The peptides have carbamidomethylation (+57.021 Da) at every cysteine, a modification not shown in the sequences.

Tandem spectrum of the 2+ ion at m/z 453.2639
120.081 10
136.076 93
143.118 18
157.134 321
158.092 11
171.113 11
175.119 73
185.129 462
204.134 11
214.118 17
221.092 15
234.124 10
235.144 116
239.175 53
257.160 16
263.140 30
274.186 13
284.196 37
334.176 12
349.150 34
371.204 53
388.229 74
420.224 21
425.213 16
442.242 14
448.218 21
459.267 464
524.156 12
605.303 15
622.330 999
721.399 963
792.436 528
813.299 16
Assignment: IAVYANVR
Confidence: almost certain, 99%
PTMs: none
Elemental formula: C41H68N12O11
Calculated monoisotopic mass: 904.5131 Da
Share of listed intensity explained: 96%
Backbone bonds with an ion: 7 of 7
Species: Plasmodium falciparum
Observed mass: 904.513 Da
Order not shown by the fragments: none
Explained peaks:
ion	m/z
y5	622.330
y6	721.399
y7	792.436
y4	459.267
b2	185.129
a2	157.134
int(VY-28)	235.144
immonium Y	136.076
y3	388.229
y1	175.119
y3-17	371.204
b3	284.196
int(YAN)	349.150
int(VY)	263.140
int(VYAN)	448.218
int(AV-28)	143.118
int(NV)	214.118
y2-17	257.160
y5-17	605.303
y4-17	442.242
y2	274.186
int(AVY)	334.176
y1-17	158.092
int(AV)	171.113

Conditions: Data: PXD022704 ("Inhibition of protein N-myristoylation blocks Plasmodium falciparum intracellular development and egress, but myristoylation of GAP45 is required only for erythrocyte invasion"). Species sampled: Plasmodium falciparum 3D7. Sample details: strain: 3D7; material: schizont-stage parasites (saponin-lysed infected erythrocytes); treatment: vehicle (DMSO); time: 11 hours labelling, 34 to 45 hours post-invasion; medium: RPMI 1640 with Albumax II; extract: YnMyr-labelled proteins, neutravidin enriched. Proteins were proteolysed with trypsin. Instrument for these spectra: Q Exactive.